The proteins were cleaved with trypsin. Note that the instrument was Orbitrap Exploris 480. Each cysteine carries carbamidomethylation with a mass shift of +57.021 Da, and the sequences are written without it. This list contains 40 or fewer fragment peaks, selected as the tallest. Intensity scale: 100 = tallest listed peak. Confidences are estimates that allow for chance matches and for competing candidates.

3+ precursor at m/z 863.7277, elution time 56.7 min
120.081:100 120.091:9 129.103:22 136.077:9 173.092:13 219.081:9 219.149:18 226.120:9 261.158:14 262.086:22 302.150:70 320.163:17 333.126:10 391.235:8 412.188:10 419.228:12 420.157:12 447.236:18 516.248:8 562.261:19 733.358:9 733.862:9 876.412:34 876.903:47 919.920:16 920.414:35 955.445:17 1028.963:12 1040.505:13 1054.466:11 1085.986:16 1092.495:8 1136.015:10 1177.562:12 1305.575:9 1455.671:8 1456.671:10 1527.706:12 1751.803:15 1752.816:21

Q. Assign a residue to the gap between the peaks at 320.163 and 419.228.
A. The two peaks differ by 99.065; this matches valine (V), residue mass 99.068.

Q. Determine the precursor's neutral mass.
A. 2588.161 Da = 3 × (m/z − 1.00728).

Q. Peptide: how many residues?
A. The peptide is 22 residues long.

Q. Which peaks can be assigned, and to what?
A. 261.158: y2+, 447.236: y3+, 562.261: y4+, 1040.505: y8+, 1177.562: y9+, 1455.671: y11+, 1751.803: y14+, 876.412: y14++, 919.920: y15++, 955.445: y16++, 1028.963: y17++, 1085.986: y18++, 173.092: b2+, 320.163: b3+, 419.228: b4+, 129.103: y1-H2O+, 302.150: b3-H2O+, 516.248: b5-NH3+, 391.235: a4+, 219.081: int M[Oxidation]A, 226.120: int PQ, 262.086: int NM[Oxidation], 333.126: int NM[Oxidation]A, 420.157: int NM[Oxidation]AS, 120.081: imm F, 136.077: imm Y, 1456.671: y11+ 13C, 1752.816: y14+ 13C

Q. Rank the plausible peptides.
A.
1. ATFVNM[Oxidation]ASPQADYHTYTIDWNK - 99%

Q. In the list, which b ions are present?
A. b2, b3 and b4.